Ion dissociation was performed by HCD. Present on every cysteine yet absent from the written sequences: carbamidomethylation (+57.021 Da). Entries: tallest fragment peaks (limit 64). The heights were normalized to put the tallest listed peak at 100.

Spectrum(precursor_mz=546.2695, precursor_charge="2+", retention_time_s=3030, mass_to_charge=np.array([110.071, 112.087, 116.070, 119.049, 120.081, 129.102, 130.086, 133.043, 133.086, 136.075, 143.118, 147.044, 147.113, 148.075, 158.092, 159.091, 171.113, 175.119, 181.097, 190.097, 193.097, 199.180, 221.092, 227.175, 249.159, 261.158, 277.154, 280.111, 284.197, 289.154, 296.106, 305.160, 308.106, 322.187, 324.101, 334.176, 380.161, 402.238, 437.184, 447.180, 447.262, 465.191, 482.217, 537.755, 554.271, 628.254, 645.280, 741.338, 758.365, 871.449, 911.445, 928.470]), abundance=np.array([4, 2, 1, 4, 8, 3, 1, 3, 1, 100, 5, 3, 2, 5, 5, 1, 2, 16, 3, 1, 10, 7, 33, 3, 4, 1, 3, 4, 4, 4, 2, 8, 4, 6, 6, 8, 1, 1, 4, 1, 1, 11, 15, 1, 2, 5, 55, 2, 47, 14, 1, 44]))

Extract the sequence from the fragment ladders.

Neutral precursor mass: 1090.524 Da, from m/z 546.2695 at charge 2+.

y ions read from the C-terminal end; the starting point is water plus a proton (19.018):
y1 175.119: +156.101 = R
y2 322.187: +147.068 = F
y3 482.217: +160.030 = C(+57.02)
y4 645.280: +163.063 = Y
y5 758.365: +113.085 = L/I
y6 871.449: +113.084 = L/I
y7 928.470: +57.021 = G
Difference between MH+ and the last y ion: 163.06 = Y

b ions, from the N-terminus, starting at a proton (1.007):
b2 221.092: +220.085 = a mass that would fit G + Y
b3 334.176: +113.084 = L/I
b4 447.262: +113.086 = L/I

Match: YGLLYCFR, calculated mass 1090.527 Da. These steps cannot tell L from I.

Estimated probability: 99%
Peak labels: 136.075: Y immonium; 645.280: y4; 758.365: y5; 928.470: y7; 221.092: b2; 175.119: y1; 482.217: y3; 871.449: y6; 465.191: y3-NH3; 193.097: a2; 305.160: y2-NH3; 120.081: F immonium; 334.176: b3; 199.180: internal LL-CO; 324.101: internal YC; 322.187: y2; 143.118: internal GL-CO; 628.254: y4-NH3; 158.092: y1-NH3; 280.111: internal CF-CO; 249.159: internal LY-CO; 308.106: internal CF; 284.197: internal GLL; 437.184: internal LYC; 133.043: C(cam) immonium; 277.154: internal LY; 227.175: internal LL; 171.113: internal GL; 741.338: y5-NH3; 112.087: R-NH3 immonium; 296.106: internal YC-CO; 447.262: b4; 911.445: y7-NH3; 537.755: precursor-NH3^2